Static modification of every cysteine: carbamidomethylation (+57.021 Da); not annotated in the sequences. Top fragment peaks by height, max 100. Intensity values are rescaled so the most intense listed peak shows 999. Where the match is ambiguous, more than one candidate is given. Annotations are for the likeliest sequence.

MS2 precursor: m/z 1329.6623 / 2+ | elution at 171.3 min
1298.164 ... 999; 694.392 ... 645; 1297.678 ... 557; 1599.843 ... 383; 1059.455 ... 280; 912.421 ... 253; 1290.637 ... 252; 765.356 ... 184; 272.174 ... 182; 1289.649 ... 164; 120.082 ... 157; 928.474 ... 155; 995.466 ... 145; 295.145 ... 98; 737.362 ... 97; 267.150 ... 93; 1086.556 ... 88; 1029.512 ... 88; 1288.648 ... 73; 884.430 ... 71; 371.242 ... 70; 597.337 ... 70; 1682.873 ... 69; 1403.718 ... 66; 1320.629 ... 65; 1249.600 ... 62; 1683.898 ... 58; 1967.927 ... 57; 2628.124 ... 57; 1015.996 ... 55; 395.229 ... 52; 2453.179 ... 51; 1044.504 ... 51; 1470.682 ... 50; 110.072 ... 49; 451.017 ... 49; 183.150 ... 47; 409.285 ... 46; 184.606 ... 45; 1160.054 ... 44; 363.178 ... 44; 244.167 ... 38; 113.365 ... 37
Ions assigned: 694.392 y6; 1599.843 y15; 1059.455 b9; 912.421 b8; 1290.637 y12; 765.356 b7; 272.174 y2; 120.082 F immonium; 928.474 y8; 1086.556 y10; 884.430 a8; 371.242 y3; 597.337 y5; 1403.718 y13; 1320.629 prec-H2O++; 1015.996 y18++; 1044.504 y19++; 110.072 H immonium
Interpretation: VELNDGHFM[+15.9949]PVLGFGTYAPPEVPR
Confidence: 99%
Could also be: none found
Modified residues: oxidation on M9 | Monoisotopic mass: 2657.2948 Da | Backbone bonds with an ion: 13 of 23 | From protein: Aldo-keto reductase family 1 member C4 (AKR1C4, P17516) | Protein's organism: Homo sapiens | Order not fixed by the main ion series: V1-D5, P10-V11, G13-F14, G15-T16, Y17-A18, P20-E21, P23-R24

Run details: The material is from Homo sapiens. Conditions of this sample: method: Q Exactive, LC-MS/MS. Enzymatic digestion was performed using trypsin. Which fragmentation method? HCD.